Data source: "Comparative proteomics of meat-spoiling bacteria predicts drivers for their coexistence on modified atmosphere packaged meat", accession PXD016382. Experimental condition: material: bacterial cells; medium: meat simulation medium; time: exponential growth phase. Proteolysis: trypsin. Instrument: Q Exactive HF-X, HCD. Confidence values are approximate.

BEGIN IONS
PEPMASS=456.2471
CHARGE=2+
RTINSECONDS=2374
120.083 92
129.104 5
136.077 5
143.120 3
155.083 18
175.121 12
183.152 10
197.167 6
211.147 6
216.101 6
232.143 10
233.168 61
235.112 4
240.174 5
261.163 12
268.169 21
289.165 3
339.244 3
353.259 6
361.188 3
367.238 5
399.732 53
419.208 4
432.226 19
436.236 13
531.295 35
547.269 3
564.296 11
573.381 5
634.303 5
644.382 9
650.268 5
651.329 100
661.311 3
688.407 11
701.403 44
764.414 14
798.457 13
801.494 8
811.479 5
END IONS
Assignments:
imm. F	120.083
y(1)	175.121
internal SQ	216.101
a(2)	233.168
b(2)	261.163
y(2)	289.165
y(3)-NH3	419.208
y(3)	436.236
y(4)-NH3	547.269
y(4)	564.296
y(5)-NH3	634.303
y(5)	651.329
y(6)	764.414
Assignment: FLSQFNR
How sure: 99%
Next best: none in contention
PTMs: none; Chemical formula: C42H62N12O11; Precursor error: +14.8 ppm; Share of listed intensity explained: 51%; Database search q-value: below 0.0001; Neutral mass: 910.480 Da
Likely also present: LPGIVAEGR (2+, m/z 456.27): b(2) 211.147, y(2) 232.143, b(3) 268.169, y(3) 361.188, y(4) 432.226, y(5) 531.295, y(6) 644.382, y(7) 701.403, y(8) 798.457